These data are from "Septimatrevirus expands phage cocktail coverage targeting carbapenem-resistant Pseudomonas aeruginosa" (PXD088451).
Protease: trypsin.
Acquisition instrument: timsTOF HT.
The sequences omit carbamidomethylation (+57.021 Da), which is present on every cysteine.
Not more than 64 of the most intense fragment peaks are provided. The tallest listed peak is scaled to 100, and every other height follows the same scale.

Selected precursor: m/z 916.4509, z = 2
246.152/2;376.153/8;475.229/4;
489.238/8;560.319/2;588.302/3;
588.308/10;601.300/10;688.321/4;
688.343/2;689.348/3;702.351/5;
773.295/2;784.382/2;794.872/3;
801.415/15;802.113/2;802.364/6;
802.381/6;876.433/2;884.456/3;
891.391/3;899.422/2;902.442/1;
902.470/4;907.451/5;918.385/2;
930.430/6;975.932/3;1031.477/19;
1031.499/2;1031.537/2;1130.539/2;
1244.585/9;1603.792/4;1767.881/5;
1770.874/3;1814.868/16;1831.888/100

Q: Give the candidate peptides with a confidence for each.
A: IDM[Oxidation]LVNVTGANSPEEAR (0.99)

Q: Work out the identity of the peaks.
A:
y2: 246.152
b3: 376.153
b4: 489.238
b5: 588.308
y5: 601.300
y6: 688.321
b6: 702.351
b7-NH3: 784.382
b7: 801.415
y7: 802.364
y15++: 802.381
b8-H2O: 884.456
b8: 902.470
p-H2O++: 907.451
y9: 930.430
y10: 1031.477
y11: 1130.539
y12: 1244.585
y15: 1603.792
p: 1831.888

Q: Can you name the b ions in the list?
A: b3, b4, b5, b6, b7 and b8.